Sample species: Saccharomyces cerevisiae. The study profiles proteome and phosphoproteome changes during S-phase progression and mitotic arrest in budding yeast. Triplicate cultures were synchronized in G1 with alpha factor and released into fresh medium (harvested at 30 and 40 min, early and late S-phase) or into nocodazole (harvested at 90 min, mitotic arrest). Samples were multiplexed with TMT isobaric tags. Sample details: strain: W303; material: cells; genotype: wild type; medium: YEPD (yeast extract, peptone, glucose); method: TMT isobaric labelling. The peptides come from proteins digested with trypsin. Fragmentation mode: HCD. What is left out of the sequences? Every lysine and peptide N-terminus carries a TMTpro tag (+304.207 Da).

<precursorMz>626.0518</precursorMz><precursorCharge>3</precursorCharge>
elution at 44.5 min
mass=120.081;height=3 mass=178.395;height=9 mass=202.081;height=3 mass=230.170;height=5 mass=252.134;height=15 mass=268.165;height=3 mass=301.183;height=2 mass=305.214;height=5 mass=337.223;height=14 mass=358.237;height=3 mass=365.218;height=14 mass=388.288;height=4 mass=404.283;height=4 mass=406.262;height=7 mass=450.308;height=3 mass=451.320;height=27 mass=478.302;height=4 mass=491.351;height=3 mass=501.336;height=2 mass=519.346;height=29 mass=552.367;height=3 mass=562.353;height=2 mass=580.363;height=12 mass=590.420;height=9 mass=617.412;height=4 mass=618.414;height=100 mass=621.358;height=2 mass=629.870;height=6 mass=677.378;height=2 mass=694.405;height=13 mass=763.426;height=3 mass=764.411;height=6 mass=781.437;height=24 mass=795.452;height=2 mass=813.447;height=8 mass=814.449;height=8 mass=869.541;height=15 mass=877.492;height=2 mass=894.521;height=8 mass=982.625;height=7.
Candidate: TLVPPGIISNEK, probability 0.99
PTMs: only the fixed ones
Elemental formula: C73[13C]14H148N16[15N]4O24
Calculated monoisotopic mass: 1875.1326 Da
Precursor mass error: +0.5 ppm
Share of listed intensity explained: 82%
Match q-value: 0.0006
Protein: Nucleolar protein NET1 (NET1, P47035)
Position in protein: 961-972
Organism: Saccharomyces cerevisiae
Stretches of unproven order: P4-G6
Peak assignments:
  202.08 SN internal
  252.13 PPG internal
  268.17 PGI internal
  305.21 intact tag
  365.22 PPGI internal
  406.26 b1
  451.32 y1
  478.30 PPGII internal
  491.35 a2
  501.34 b2-H2O
  519.35 b2
  562.35 y2-H2O
  580.36 y2
  590.42 a3
  618.41 b3
  621.36 y9-NH3^2
  629.87 y9^2
  677.38 y3-NH3
  694.41 y3
  763.43 y4-H2O
  764.41 y4-NH3
  781.44 y4
  869.54 b6
  877.49 y5-NH3
  894.52 y5
  982.63 b7